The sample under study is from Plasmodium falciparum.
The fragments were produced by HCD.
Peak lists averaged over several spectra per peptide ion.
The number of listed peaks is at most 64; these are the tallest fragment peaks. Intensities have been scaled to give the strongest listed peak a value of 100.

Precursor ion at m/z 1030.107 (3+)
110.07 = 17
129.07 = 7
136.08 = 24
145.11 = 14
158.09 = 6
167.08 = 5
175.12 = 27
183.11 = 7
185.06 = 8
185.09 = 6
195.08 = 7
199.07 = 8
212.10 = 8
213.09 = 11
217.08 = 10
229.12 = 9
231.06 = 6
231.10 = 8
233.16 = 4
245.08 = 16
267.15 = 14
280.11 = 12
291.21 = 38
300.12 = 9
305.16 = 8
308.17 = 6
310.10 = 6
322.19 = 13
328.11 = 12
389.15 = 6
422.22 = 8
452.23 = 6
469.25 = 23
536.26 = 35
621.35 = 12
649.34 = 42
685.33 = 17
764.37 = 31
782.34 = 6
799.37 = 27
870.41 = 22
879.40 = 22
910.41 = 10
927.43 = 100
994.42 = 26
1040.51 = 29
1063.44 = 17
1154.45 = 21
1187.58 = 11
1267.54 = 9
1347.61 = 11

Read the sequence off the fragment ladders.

For the precursor at m/z 1030.107 in charge state 3+, the neutral mass is 3087.299 Da.

Here is the y series, read from the C-terminus and starting from water plus a proton (19.018):
y1 175.12: +156.10 = R
y2 322.19: +147.07 = F
y3 469.25: +147.06 = F
y5 685.33: +216.08 = a gap (could be C + L/I, or D + T, or E + S, in either order)
y6 799.37: +114.04 = N
y7 870.41: +71.04 = A
y8 927.43: +57.02 = G
y9 1040.51: +113.08 = L/I
y10 1187.58: +147.07 = F
y? 1347.61: +160.03 = a gap (could be C + G, in either order)
MH+ minus the last y ion: 1740.70 = residues not identified by this step

For the b series, read from the N-terminus and start from a proton (1.007):
b1 308.17: +307.16 = Y with the terminal +144.10
b2 422.22: +114.05 = N
b3 536.26: +114.04 = N
b4 649.34: +113.08 = L/I
b5 764.37: +115.03 = D
b6 879.40: +115.03 = D
b7 994.42: +115.02 = D
b? 1154.45: +160.03 = a gap (could be C + G, in either order)
b? 1267.54: +113.09 = L/I

Given the precursor mass, the b ion at 1267.54 and the y ion at 1347.61 break bonds that are 474.16 apart: residues not identified by this step

Sequence with mass gaps: [iTRAQ4plex]-YNNLDDD<gap 160.03>L<gap 474.16><gap 160.03>FLGAN<gap 216.08>FFR. Read L as L or I.

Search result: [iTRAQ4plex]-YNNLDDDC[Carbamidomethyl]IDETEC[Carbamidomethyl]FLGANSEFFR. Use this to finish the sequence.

160.03: C[Carbamidomethyl], 160.031 by calculation
474.16: DETE, 474.160 by calculation
160.03: C[Carbamidomethyl], 160.031 by calculation
216.08: SE, 216.075 by calculation
Peptide mass: 3087.298 Da (calculated).

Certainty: high
Fragment assignments: internal GA = 129.07; Imm-Y = 136.08; cleaved tag = 145.11; y1-NH3+ = 158.09; y1+ = 175.12; internal SE-H2O = 199.07; internal ET-H2O = 213.09; internal SE = 217.08; internal LD = 229.12; internal DD = 231.06; internal ET = 231.10; internal DE = 245.08; y2-NH3+ = 305.16; b1+ = 308.17; y2+ = 322.19; internal DC[Carbamidomethyl]I = 389.15; b2+ = 422.22; y3-NH3+ = 452.23; y3+ = 469.25; b3+ = 536.26; a4+ = 621.35; b4+ = 649.34; y5+ = 685.33; b5+ = 764.37; y6-NH3+ = 782.34; y6+ = 799.37; y7+ = 870.41; b6+ = 879.40; y8-NH3+ = 910.41; y8+ = 927.43; b7+ = 994.42; y9+ = 1040.51; b8+ = 1154.45; y10+ = 1187.58; b9+ = 1267.54; y11+ = 1347.61